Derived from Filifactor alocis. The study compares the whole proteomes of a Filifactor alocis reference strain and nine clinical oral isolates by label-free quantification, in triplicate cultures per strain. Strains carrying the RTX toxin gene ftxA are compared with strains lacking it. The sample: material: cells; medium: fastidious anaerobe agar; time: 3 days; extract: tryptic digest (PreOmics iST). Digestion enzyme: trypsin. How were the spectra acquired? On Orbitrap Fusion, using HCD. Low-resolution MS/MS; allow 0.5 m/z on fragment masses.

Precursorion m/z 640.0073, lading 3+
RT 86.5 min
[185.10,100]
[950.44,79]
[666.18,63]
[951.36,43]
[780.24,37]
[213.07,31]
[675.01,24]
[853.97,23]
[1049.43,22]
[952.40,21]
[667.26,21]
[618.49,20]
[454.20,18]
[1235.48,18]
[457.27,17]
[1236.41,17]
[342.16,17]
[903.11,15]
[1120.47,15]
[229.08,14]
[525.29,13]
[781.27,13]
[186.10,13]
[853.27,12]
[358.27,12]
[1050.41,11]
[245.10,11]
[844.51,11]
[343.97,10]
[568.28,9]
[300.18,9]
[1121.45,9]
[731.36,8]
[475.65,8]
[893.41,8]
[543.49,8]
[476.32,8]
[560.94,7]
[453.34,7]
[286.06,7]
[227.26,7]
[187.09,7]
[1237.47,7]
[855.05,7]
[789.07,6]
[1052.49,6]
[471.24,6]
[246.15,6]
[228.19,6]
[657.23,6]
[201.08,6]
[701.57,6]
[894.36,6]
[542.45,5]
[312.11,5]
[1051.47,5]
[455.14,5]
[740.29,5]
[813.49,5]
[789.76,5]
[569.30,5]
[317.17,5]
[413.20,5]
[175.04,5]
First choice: IVEDLLDAVGLNPDHAAR
Match confidence: firm
PTMs: none
Calculated mass: 1916.9956 Da
Bonds covered: 15 of 17
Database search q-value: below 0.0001
Source protein: ABC transporter, ATP-binding protein (HMPREF0389_00805, D6GQ30)
Measured neutral mass: 1917.000 Da
Order taken from the database: P13-D14
Peak annotations: y1 (175.04), a2 (185.10), b2 (213.07), y2-NH3 or b4++ (229.08), y3 (317.17), b3 (342.16), y4 (454.20), y4 iso1 (455.14), b4 (457.27), y9++ or b9-H2O++ (475.65), y10++ (525.29), y12++ (618.49), y6 (666.18), y6 iso1 (667.26), y13++ (675.01), y14++ (731.36), y7 (780.24), y7 iso1 (781.27), y15++ (789.07), y16-H2O++ (844.51), y16++ (853.27), y8 (893.41), y8 iso1 (894.36), y17++ (903.11), y9 (950.44), y9 iso1 (951.36), y10 (1049.43), y10 iso1 (1050.41), y11 (1120.47), y11 iso1 (1121.45), y12 (1235.48), y12 iso1 (1236.41)